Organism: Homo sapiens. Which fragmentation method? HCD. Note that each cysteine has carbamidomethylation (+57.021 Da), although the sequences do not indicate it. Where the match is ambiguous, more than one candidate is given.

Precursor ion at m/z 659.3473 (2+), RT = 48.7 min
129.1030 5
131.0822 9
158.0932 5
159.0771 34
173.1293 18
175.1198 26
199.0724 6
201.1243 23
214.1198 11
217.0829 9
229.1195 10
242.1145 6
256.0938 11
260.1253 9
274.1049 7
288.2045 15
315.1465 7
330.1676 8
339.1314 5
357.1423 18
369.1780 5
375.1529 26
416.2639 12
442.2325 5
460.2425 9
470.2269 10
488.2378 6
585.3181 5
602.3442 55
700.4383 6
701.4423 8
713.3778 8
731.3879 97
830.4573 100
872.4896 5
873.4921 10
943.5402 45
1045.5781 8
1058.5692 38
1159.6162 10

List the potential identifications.
  TGTDLVEWQLR (near certain)

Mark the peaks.
830.4573 (y6+); 731.3879 (y5+); 602.3442 (y4+); 943.5402 (y7+); 1058.5692 (y8+); 159.0771 (b2+); 175.1198 (y1+); 375.1529 (b4+); 201.1243 (internal DL-CO); 357.1423 (b4-H2O+); 288.2045 (y2+); 416.2639 (y3+); 256.0938 (internal GTD-H2O); 229.1195 (internal DL); 470.2269 (b5-H2O+); 1159.6162 (y9+); 217.0829 (internal TD); 131.0822 (a2+); 260.1253 (b3+); 460.2425 (a5+); 330.1676 (internal TDL); 713.3778 (y5-H2O+); 274.1049 (internal GTD); 315.1465 (internal WQ); 488.2378 (b5+); 199.0724 (internal TD-H2O); 242.1145 (b3-H2O+); 585.3181 (y4-NH3+); 158.0932 (y1-NH3+)

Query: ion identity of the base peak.
m/z 830.4573 is due to y6+, that is, the last 6 residues (VEWQLR), charge 1+.

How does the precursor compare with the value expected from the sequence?
Since the calculated m/z is 659.3435, the error works out to +5.7 ppm.